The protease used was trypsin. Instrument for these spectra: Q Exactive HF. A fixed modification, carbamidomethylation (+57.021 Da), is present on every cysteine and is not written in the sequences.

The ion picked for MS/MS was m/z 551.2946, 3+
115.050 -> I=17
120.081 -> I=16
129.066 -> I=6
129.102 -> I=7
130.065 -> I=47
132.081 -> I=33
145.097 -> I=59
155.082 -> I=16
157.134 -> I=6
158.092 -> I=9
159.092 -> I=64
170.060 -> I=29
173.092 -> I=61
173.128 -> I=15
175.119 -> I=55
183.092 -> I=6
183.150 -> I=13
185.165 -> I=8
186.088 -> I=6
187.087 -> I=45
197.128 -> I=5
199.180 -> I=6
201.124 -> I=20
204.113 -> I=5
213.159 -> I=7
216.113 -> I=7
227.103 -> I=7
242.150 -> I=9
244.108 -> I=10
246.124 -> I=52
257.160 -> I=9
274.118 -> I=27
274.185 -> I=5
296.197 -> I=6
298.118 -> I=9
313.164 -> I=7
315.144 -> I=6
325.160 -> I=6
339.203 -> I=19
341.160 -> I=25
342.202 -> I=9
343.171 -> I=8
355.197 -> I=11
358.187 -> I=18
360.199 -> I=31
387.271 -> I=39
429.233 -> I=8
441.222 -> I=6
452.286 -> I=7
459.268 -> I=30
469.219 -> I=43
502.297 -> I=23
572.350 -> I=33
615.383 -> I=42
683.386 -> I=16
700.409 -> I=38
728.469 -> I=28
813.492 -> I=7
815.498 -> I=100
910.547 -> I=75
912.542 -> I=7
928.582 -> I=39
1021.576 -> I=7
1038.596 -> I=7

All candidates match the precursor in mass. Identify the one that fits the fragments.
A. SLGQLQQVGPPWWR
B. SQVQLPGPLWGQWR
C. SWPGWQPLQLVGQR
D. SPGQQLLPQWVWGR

C, SWPGWQPLQLVGQR. b and y ions matched to peaks: 2 for A, 1 for B, 9 for C and 1 for D.

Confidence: high
Peak assignments: {"158.092": "y1-NH3+", "159.092": "immonium W", "175.119": "y1+", "246.124": "a2+", "274.118": "b2+", "339.203": "internal-QPL", "341.160": "internal-WPG", "360.199": "y3+", "452.286": "internal-PLQL", "459.268": "y4+", "469.219": "internal-PGWQ", "572.350": "y5+", "683.386": "y6-NH3+", "700.409": "y6+", "813.492": "y7+", "910.547": "y8+", "1021.576": "y9-NH3+", "1038.596": "y9+"}